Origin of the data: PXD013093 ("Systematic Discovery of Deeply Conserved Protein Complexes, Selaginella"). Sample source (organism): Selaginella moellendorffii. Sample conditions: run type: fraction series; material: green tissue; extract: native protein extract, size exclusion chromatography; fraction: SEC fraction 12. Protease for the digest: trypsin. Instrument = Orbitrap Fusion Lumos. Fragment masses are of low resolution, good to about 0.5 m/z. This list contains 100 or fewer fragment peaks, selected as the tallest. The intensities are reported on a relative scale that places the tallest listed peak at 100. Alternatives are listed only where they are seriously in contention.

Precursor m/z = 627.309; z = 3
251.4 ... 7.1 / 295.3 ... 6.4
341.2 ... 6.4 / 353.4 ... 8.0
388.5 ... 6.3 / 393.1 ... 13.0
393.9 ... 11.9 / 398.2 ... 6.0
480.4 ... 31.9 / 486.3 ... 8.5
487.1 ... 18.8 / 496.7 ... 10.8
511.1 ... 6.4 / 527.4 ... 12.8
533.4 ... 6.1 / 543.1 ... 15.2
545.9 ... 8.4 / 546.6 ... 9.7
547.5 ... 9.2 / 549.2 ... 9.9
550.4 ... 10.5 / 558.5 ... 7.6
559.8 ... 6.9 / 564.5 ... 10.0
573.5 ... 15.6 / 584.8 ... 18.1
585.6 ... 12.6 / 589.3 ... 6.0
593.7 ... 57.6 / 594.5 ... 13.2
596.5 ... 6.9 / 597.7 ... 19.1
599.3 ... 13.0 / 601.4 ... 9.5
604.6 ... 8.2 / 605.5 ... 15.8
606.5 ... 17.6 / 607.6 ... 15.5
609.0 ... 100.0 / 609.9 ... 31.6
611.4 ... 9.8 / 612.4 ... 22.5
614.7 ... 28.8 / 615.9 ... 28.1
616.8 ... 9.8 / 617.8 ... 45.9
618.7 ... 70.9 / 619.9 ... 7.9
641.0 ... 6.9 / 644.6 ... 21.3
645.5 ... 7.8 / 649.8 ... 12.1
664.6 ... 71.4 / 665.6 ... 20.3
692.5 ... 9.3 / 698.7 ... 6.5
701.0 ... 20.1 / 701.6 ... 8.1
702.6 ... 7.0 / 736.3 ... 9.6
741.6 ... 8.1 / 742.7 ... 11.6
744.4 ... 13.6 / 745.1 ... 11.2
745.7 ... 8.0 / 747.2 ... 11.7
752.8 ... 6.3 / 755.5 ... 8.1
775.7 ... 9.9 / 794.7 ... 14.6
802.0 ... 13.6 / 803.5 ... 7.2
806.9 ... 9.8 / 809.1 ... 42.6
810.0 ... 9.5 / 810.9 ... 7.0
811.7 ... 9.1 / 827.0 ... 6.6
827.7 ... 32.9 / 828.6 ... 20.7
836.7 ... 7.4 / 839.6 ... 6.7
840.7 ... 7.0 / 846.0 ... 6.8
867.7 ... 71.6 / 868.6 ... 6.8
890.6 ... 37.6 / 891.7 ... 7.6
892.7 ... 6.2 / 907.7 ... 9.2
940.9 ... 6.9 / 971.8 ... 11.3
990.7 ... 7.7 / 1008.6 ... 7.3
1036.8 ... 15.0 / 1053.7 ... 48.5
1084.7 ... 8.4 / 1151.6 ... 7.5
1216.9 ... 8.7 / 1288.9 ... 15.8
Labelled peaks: y4 (480.4), b9²⁺ (527.4), y5 (593.7), y5 M+1 (594.5), b10²⁺ (609.0), b11²⁺ (644.6), y6 (664.6), y6 M+1 (665.6), b12²⁺ (701.0), b7 (775.7), b14-H2O²⁺ (809.1), y7 (827.7), y7 M+1 (828.6), b15²⁺ (867.7), b8 (890.6), b8 M+1 (891.7), y8 (990.7), b9 (1053.7)
Potential peptides:
1. FGVENEVDYYALSFVK (0.99)
Modifications: none
Monoisotopic mass: 1878.9040 Da
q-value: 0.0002
Observed mass: 1878.905 Da
Order not shown by the fragments: F1-V7, S13-V15